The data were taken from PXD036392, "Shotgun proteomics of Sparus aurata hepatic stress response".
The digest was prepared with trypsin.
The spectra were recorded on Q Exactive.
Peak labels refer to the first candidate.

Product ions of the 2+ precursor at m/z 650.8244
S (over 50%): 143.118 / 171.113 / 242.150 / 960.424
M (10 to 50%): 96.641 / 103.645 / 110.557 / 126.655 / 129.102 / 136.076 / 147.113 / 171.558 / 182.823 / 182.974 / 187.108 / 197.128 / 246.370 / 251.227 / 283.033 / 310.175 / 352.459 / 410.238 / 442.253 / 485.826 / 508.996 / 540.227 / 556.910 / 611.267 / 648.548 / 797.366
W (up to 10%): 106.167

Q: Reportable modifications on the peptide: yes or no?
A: No reportable modification.

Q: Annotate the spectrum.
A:
- 129.102: y1-H2O
- 136.076: immonium Y
- 143.118: a2
- 147.113: y1
- 171.113: b2
- 187.108: internal SV
- 242.150: b3
- 310.175: y2
- 540.227: y4
- 611.267: y5
- 797.366: y7
- 960.424: y8

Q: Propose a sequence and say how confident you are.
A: VAAVYSVADDYK (prob. 99%)

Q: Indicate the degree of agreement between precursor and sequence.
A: -0.3 ppm, based on a calculated m/z of 650.8246.